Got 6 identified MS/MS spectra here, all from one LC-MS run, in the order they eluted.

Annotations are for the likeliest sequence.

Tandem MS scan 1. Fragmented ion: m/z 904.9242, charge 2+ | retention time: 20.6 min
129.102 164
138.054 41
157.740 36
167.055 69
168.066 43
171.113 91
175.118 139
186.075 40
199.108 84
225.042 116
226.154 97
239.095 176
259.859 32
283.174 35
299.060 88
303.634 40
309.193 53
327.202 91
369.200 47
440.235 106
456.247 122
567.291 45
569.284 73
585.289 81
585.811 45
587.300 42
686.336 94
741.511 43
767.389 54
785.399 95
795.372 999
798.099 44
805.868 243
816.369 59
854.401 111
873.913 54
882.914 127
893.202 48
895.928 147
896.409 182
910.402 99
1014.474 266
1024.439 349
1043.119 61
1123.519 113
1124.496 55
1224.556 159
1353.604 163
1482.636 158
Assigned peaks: 171.113 (a2), 175.118 (y1), 199.108 (b2), 226.154 (int PK), 309.193 (b3-H2O), 327.202 (b3), 369.200 (y3), 440.235 (y4), 456.247 (b4), 569.284 (y5), 585.289 (b5), 686.336 (b6), 767.389 (b7-H2O), 785.399 (b7), 795.372 (y7), 805.868 (y14^2), 854.401 (y15^2), 895.928 (parent-H2O^2), 896.409 (parent-NH3^2), 910.402 (y8), 1014.474 (b9), 1024.439 (y9), 1123.519 (y10), 1224.556 (y11), 1353.604 (y12), 1482.636 (y13)
Top hit: TPKEETVNDPEEAGHR (0.99)
Mass error: +0.1 ppm | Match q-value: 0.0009 | Residues the ladder does not order: P10-E11, G14-H15

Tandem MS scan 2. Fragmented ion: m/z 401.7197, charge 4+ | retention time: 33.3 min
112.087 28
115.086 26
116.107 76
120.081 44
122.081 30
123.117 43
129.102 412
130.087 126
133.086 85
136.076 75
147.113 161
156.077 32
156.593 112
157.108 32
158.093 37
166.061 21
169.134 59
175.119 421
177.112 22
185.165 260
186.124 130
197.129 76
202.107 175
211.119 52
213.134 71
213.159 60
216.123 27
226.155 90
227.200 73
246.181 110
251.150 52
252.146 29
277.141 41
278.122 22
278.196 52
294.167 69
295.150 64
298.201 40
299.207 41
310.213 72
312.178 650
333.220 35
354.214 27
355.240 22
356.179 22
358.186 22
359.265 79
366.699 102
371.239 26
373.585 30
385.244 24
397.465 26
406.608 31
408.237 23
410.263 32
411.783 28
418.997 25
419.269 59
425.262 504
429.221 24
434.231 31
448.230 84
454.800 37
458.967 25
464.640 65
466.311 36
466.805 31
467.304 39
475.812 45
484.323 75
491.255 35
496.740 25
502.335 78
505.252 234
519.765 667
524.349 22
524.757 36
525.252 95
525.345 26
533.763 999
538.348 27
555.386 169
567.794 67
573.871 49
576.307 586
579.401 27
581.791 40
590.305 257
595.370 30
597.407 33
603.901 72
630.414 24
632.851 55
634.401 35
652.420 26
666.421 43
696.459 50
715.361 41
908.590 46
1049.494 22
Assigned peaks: 112.087 (R-NH3 immonium), 120.081 (F immonium), 136.076 (Y immonium), 156.593 (y2^2), 157.108 (y1-H2O), 158.093 (y1-NH3), 175.119 (y1), 211.119 (b2-NH3), 213.134 (y3^2), 251.150 (int IH), 294.167 (y2-H2O), 295.150 (y2-NH3), 312.178 (y2), 356.179 (b9^3), 358.186 (b6-NH3^2), 366.699 (b6^2), 397.465 (parent-NH3^4), 408.237 (y3-NH3), 425.262 (y3), 429.221 (b4), 448.230 (b7^2), 496.740 (b8-NH3^2), 505.252 (b8^2), 524.757 (b9-H2O^2), 525.252 (b9-NH3^2), 533.763 (b9^2), 538.348 (y4), 581.791 (b10-NH3^2), 590.305 (b10^2), 595.370 (y5), 715.361 (b6-NH3), 1049.494 (b9-NH3)
Top hit: ARNSFRYNGLIHR (0.99)
Mass error: +0.3 ppm | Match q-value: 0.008 | Residues the ladder does not order: A1-S4, F5-R6

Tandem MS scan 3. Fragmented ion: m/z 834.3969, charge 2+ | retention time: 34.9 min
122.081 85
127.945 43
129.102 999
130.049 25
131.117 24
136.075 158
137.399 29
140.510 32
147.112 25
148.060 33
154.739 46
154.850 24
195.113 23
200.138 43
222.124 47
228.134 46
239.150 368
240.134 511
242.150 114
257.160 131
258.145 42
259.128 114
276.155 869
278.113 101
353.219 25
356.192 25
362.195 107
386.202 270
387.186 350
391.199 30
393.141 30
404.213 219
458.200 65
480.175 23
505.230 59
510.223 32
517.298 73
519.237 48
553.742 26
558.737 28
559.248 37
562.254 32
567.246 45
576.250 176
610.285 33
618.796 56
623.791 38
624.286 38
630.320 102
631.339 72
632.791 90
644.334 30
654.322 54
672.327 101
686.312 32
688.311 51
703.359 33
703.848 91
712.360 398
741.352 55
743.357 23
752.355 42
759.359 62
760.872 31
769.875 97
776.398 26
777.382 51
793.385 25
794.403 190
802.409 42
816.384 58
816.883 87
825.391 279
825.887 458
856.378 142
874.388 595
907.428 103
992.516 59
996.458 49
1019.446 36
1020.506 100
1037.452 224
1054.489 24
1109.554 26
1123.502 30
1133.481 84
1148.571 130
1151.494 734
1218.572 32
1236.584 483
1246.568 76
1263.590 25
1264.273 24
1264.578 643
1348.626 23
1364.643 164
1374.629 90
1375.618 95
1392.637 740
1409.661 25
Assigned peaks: 130.049 (y1-H2O), 136.075 (Y immonium), 148.060 (y1), 200.138 (int NI-CO), 228.134 (int NI), 242.150 (int IQ), 257.160 (int QK), 258.145 (y2-H2O), 259.128 (y2-NH3), 276.155 (y2), 278.113 (int YN), 356.192 (int NIQ), 386.202 (y3-H2O), 387.186 (y3-NH3), 391.199 (int YNI), 393.141 (int DYN), 404.213 (y3), 458.200 (b4), 480.175 (int SDYN), 510.223 (b9-H2O^2), 517.298 (y4), 559.248 (b5), 567.246 (b10-H2O^2), 576.250 (b10^2), 623.791 (b11-H2O^2), 631.339 (y5), 632.791 (b11^2), 644.334 (a6), 654.322 (b6-H2O), 672.327 (b6), 688.311 (b12-NH3^2), 703.359 (y12-H2O^2), 703.848 (y12-NH3^2), 712.360 (y12^2), 741.352 (b7-H2O), 752.355 (b13-NH3^2), 759.359 (b7), 760.872 (b13^2), 769.875 (y13^2), 776.398 (y6-H2O), 777.382 (y6-NH3), 794.403 (y6), 825.391 (parent-H2O^2), 825.887 (parent-NH3^2), 856.378 (b8-H2O), 874.388 (b8), 996.458 (y8), 1019.446 (b9-H2O), 1037.452 (b9), 1109.554 (y9), 1123.502 (a10), 1133.481 (b10-H2O), 1151.494 (b10), 1236.584 (a11), 1246.568 (b11-H2O), 1264.578 (b11), 1364.643 (a12), 1374.629 (b12-H2O), 1375.618 (b12-NH3), 1392.637 (b12)
Top hit: EDGRTLSDYNIQKE (0.99)
Mass error: -0.4 ppm | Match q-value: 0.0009 | Residues the ladder does not order: G3-R4

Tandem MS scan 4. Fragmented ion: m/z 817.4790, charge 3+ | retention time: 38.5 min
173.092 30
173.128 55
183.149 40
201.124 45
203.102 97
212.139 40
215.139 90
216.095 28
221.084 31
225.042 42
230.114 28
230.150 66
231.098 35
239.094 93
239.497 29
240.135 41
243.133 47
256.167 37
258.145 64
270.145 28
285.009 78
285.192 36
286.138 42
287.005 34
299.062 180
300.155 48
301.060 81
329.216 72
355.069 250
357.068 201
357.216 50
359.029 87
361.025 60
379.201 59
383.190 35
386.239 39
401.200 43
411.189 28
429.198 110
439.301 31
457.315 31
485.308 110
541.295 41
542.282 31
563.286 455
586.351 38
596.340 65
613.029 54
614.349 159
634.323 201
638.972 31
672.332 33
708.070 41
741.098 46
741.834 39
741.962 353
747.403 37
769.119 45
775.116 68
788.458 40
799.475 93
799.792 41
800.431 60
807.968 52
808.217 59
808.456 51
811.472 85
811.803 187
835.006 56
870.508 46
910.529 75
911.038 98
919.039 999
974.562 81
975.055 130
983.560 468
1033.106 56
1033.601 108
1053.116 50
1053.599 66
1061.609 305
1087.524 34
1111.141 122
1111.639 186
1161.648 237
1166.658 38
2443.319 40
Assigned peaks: 173.128 (int TV-CO), 201.124 (int TV), 212.139 (b2-H2O), 230.150 (b2), 240.135 (int PAA), 256.167 (int VGV), 258.145 (int TVG), 285.192 (int KGV), 286.138 (int GVE), 329.216 (b3), 357.216 (y6-H2O^2), 383.190 (int GVEP), 386.239 (b4), 457.315 (a5), 485.308 (b5), 586.351 (a6), 596.340 (b6-H2O), 614.349 (b6), 708.070 (y21^3), 741.098 (y22^3), 741.962 (y14^2), 799.475 (y15^2), 811.472 (parent-H2O^3), 811.803 (parent-NH3^3), 835.006 (y16^2), 870.508 (y17^2), 910.529 (y18-NH3^2), 911.038 (y18-NH3^2 13C), 919.039 (y18^2), 974.562 (y19-H2O^2), 975.055 (y19-NH3^2), 983.560 (y19^2), 1033.106 (y20^2), 1033.601 (y20^2 13C), 1061.609 (y21^2), 1111.141 (y22^2), 1111.639 (y22^2 13C), 1161.648 (y23^2)
Top hit: KTVGVEPAADGKGVVVVIKRRSGQ (0.90)
Mass error: +0.9 ppm | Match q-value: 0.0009 | Residues the ladder does not order: G11-Q24

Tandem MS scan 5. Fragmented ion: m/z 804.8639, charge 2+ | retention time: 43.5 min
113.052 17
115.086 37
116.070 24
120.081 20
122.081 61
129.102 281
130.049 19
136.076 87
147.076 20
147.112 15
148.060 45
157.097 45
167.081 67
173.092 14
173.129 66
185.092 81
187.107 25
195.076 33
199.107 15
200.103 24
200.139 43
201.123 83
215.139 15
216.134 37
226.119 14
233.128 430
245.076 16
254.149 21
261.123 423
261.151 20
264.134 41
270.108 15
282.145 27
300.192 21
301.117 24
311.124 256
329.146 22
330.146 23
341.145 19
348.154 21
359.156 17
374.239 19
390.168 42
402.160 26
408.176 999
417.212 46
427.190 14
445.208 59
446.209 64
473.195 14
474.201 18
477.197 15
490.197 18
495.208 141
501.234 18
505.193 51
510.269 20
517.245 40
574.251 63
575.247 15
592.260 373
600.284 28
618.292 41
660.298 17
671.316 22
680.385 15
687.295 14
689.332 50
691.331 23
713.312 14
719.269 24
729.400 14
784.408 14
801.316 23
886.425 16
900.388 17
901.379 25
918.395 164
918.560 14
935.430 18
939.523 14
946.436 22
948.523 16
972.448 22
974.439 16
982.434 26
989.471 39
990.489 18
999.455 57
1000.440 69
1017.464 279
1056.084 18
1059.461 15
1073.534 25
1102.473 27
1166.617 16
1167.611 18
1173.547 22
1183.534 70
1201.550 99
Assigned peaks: 130.049 (y1-H2O), 136.076 (Y immonium), 148.060 (y1), 157.097 (int PS-CO), 167.081 (int PS-H2O), 173.092 (int AT), 185.092 (int PS), 200.139 (b2), 233.128 (int PY-CO), 261.123 (int PY), 264.134 (int PSP-H2O), 282.145 (int PSP), 301.117 (int AND), 311.124 (y2), 329.146 (int NDV), 330.146 (int SPY-H2O), 348.154 (int SPY), 359.156 (int DATA), 390.168 (y3-H2O), 402.160 (int TAND), 408.176 (y3), 445.208 (int PSPY), 446.209 (b4), 477.197 (y4-H2O), 495.208 (y4), 517.245 (b5), 574.251 (y5-H2O), 592.260 (y5), 600.284 (b6-H2O), 618.292 (b6), 671.316 (b7-H2O), 689.332 (b7), 691.331 (y6), 900.388 (b9-H2O), 901.379 (b9-NH3), 918.395 (b9), 989.471 (a10), 999.455 (b10-H2O), 1000.440 (b10-NH3), 1017.464 (b10), 1183.534 (b12-H2O), 1201.550 (b12)
Top hit: AKMDATANDVPSPYE (0.99)
Mass error: -0.3 ppm | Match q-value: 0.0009 | Residues the ladder does not order: A1-K2, M3-D4, N8-D9

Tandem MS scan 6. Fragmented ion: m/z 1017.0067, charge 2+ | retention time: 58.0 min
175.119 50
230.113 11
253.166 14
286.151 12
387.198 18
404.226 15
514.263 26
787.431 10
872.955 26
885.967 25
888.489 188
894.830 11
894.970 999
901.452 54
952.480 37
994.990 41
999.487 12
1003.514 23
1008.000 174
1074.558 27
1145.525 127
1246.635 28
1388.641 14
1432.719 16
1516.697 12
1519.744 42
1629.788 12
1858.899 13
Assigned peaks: 175.119 (y1), 230.113 (int TQ), 286.151 (y2-NH3), 387.198 (y3-NH3), 404.226 (y3), 514.263 (b4), 787.431 (y7), 885.967 (y16-H2O^2), 888.489 (y8), 894.970 (y16^2), 952.480 (y17^2), 1003.514 (y9), 1008.000 (parent-H2O^2), 1074.558 (y10), 1145.525 (b10), 1246.635 (y12), 1388.641 (b13), 1432.719 (y13), 1516.697 (b14), 1519.744 (y14), 1629.788 (b15), 1858.899 (b17)
Top hit: EDLRSWTAADTAAQITQR (0.99)
Mass error: +0.7 ppm | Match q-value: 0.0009 | Residues the ladder does not order: L3-R4, T7-A8, T16-Q17

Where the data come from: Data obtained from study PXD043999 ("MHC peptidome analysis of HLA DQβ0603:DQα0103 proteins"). Biological source: Homo sapiens. Sample conditions: material: EBV-transformed B cell line, HLA-DQ peptidome. Protease treatment was omitted before the peptides were measured. Instrument: Q Exactive; fragmentation: HCD.